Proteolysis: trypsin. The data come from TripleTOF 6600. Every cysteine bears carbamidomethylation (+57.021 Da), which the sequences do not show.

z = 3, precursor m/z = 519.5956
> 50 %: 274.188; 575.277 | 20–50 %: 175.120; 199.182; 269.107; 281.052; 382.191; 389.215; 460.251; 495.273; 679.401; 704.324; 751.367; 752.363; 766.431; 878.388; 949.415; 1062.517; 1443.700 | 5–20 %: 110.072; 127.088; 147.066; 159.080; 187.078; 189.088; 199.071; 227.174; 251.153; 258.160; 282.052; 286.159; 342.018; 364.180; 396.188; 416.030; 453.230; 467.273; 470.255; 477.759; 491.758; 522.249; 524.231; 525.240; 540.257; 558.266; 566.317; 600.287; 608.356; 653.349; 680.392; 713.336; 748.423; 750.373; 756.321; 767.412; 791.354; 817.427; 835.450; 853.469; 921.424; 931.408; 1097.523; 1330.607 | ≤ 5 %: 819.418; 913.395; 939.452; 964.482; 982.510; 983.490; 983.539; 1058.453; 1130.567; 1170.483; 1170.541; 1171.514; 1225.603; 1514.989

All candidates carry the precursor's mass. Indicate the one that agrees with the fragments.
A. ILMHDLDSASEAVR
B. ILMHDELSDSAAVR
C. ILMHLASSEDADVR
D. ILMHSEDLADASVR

Answer: C, ILMHLASSEDADVR. Matched b and y ions: 8 for A, 9 for B, 22 for C and 9 for D.

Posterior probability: 99%
Assigned peaks: 110.07 (imm(H)); 175.12 (y1); 199.18 (a2); 227.17 (b2); 251.15 (internal-HL); 269.11 (internal-MH); 274.19 (y2); 382.19 (internal-LMH); 389.22 (y3); 453.23 (internal-MHLA); 460.25 (y4); 491.76 (b9++); 495.27 (b4); 540.26 (b10-H2O++); 575.28 (y5); 600.29 (y11++); 608.36 (b5); 679.40 (b6); 704.32 (y6); 713.34 (y13-H2O++); 748.42 (b7-H2O); 766.43 (b7); 791.35 (y7); 835.45 (b8-H2O); 853.47 (b8); 878.39 (y8); 931.41 (y9-H2O); 949.42 (y9); 964.48 (b9-H2O); 982.51 (b9); 1062.52 (y10); 1097.52 (b10); 1330.61 (y12); 1443.70 (y13)